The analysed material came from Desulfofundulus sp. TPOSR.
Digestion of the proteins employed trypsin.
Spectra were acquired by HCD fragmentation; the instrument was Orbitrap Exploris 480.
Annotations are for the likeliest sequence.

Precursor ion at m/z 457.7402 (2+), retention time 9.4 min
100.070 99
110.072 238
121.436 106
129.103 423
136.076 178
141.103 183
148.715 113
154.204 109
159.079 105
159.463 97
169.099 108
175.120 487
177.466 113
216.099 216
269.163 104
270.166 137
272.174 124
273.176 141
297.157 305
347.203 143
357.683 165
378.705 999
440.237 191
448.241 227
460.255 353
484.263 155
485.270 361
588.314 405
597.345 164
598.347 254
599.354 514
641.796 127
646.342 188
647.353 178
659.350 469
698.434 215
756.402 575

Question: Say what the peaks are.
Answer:
b2	159.08
y1	175.12
internal PAQ	297.16
y7 2+	378.71
y4	460.26
y5	588.31
y6	659.35
y7	756.40

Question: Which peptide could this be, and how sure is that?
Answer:
* ASPAQVEGR [confident]

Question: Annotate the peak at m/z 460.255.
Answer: The ion y4 accounts for m/z 460.255: the last 4 residues (VEGR), charge 1+.

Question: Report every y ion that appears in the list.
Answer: y1, y4, y5, y6 and y7.